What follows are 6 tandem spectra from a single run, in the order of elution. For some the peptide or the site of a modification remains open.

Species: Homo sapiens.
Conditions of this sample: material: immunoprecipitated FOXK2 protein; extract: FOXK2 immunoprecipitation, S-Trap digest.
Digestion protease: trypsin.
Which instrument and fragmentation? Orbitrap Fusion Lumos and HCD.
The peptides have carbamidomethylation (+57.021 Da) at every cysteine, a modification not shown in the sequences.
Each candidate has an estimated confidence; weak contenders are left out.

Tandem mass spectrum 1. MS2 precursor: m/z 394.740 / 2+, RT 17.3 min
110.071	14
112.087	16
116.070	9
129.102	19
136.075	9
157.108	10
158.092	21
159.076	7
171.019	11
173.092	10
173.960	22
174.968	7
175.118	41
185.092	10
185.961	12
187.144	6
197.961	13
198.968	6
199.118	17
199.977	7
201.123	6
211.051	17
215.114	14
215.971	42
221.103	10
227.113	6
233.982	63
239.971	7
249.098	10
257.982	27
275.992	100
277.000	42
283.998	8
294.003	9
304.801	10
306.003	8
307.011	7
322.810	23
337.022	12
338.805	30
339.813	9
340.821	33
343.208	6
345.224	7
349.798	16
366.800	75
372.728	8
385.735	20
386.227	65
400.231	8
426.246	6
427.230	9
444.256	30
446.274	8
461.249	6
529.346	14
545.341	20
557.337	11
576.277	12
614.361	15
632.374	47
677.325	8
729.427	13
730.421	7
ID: RSVTIGR (prob. 99%)
Mods: none | Molecular formula: C32H61N13O10 | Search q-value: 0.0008
Fragment ions:
112.087	R-NH3 immonium
157.108	y1-H2O
158.092	y1-NH3
175.118	y1
215.114	y2-NH3
227.113	b2-NH3
343.208	b3
345.224	y3
385.735	parent-H2O(2+)
386.227	parent-NH3(2+)
426.246	b4-H2O
427.230	b4-NH3
444.256	b4
446.274	y4
529.346	a5
545.341	y5
557.337	b5
614.361	b6
632.374	y6

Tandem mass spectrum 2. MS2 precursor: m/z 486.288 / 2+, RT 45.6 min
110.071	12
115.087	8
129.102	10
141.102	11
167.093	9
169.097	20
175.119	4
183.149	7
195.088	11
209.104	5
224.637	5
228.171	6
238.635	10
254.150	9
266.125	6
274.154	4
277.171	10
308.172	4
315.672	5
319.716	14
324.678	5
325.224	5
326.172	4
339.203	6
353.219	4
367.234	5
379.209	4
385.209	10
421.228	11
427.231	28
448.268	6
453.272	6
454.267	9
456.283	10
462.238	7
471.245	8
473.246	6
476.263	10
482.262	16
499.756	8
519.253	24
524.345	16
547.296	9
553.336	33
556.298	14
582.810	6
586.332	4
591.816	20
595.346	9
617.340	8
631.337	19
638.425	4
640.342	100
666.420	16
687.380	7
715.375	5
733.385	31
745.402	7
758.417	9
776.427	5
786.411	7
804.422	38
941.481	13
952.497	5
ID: LPLQTIMR (prob. 50%); alternatively something else (prob. 50%)
Fragment ions:
175.119	y1
183.149	a2
315.672	y5-H2O(2+)
324.678	y5(2+)
421.228	y7-NH3(2+)
553.336	b5
638.425	a6
666.420	b6

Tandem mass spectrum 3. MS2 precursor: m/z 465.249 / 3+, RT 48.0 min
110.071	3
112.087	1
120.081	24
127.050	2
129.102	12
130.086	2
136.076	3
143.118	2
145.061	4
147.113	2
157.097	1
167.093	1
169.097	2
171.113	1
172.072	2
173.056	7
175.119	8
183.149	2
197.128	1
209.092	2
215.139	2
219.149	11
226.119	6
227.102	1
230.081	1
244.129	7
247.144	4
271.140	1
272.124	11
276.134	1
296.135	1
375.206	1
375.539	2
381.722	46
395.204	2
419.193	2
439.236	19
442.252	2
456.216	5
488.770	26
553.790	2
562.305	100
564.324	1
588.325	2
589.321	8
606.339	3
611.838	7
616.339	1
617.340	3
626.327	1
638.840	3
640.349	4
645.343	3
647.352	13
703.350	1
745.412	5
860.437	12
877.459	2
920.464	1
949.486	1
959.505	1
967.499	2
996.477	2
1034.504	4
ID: NGVFVDGVFQRR (prob. 99%)
Mods: none | Molecular formula: C62H96N20O17 | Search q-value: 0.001
Fragment ions:
112.087	R-NH3 immonium
120.081	F immonium
129.102	int. GV-CO
145.061	int. DG-CO
157.097	int. GV
172.072	b2
173.056	int. DG
175.119	y1
219.149	int. VF-CO
247.144	int. VF
271.140	b3
272.124	int. VDG
276.134	int. FQ
375.206	y9(3+)
381.722	y6(2+)
419.193	int. FVDG
439.236	y7(2+)
442.252	y3-NH3
488.770	y8(2+)
553.790	y9-NH3(2+)
562.305	y9(2+)
589.321	y4-NH3
611.838	y10(2+)
640.349	y11(2+)
745.412	y6-NH3
860.437	y7-NH3
877.459	y7
959.505	y8-NH3

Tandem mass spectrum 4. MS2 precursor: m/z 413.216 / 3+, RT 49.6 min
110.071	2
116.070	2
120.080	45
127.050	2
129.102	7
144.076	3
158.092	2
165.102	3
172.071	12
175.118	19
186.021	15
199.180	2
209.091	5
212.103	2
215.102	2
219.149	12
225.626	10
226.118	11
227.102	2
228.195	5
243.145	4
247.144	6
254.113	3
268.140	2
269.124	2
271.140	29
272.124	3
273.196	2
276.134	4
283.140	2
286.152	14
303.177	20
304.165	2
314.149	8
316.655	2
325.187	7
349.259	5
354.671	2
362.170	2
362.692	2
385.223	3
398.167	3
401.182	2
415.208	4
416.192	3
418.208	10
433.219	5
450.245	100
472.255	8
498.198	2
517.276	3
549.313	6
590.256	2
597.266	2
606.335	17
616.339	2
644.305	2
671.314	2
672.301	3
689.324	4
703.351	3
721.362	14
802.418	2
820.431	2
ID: NGVFVDGVFQR (prob. 99%)
Mods: none | Molecular formula: C56H84N16O16 | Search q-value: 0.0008
Fragment ions:
120.080	F immonium
144.076	a2
158.092	y1-NH3
172.071	b2
175.118	y1
215.102	int. VD
219.149	int. VF-CO
225.626	y3(2+)
243.145	a3
247.144	int. VF
254.113	b3-NH3
271.140	b3
272.124	int. VDG
276.134	int. FQ
286.152	y2-NH3
303.177	y2
304.165	int. GVF
362.170	int. FVD
401.182	b4-NH3
418.208	b4
433.219	y3-NH3
450.245	y3
517.276	b5
549.313	y4
606.335	y5
671.314	b7-H2O
672.301	b7-NH3
689.324	b7
703.351	y6-H2O
721.362	y6
802.418	y7-H2O
820.431	y7

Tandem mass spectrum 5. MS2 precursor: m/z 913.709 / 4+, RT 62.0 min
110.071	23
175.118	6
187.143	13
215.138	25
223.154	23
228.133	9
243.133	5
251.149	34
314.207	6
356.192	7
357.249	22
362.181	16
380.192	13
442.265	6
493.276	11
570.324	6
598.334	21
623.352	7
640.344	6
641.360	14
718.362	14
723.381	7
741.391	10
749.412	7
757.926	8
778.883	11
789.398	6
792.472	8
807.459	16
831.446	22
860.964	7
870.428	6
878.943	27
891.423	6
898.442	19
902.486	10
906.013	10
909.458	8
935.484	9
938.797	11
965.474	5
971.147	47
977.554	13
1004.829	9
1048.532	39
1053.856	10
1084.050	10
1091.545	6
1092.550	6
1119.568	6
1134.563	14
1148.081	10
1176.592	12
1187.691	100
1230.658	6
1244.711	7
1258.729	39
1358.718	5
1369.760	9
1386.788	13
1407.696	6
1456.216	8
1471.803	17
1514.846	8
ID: HLEIFTPPGGGGHGGAAPELPPAQPRPDAGGDFYLR (prob. 90%)
Mods: none | Molecular formula: C165H243N47O48 | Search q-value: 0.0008
Fragment ions:
110.071	H immonium
175.118	y1
215.138	int. LE-CO
223.154	a2
243.133	int. LE
251.149	b2
362.181	b3-H2O
380.192	b3
493.276	b4
598.334	y4
640.344	b5
723.381	b6-H2O
741.391	b6
778.883	b17(2+)
870.428	y16-NH3(2+)
878.943	y16(2+)
898.442	y8
909.458	parent-NH3(4+)
938.797	y29(3+)
971.147	y30(3+)
1004.829	y31(3+)
1048.532	y19(2+)
1053.856	y32(3+)
1084.050	y20(2+)
1091.545	y33(3+)
1119.568	y21(2+)
1134.563	y34(3+)
1148.081	y22(2+)
1176.592	y23(2+)
1407.696	y29(2+)
1456.216	y30(2+)

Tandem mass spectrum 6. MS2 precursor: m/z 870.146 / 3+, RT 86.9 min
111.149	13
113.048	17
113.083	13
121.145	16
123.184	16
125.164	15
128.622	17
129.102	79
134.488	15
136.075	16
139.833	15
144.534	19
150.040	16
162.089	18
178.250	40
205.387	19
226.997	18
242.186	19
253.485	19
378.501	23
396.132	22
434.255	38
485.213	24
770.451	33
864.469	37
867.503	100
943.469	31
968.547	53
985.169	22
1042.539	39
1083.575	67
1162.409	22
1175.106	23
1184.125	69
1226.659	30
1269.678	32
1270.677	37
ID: IKTEDGEGIVIALSVDTPPAAVREK (prob. 90%)
Mods: none | Molecular formula: C114H194N30O39 | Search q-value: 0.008
Fragment ions:
113.083	b2-NH3(2+)
129.102	y1-H2O
242.186	b2
434.255	y8(2+)
770.451	y7
864.469	parent-NH3(3+)
867.503	y8
943.469	b9
968.547	y9
1042.539	b10
1083.575	y10
1175.106	y23-H2O(2+)
1184.125	y23(2+)
1226.659	b12
1269.678	y12
1270.677	y12 iso1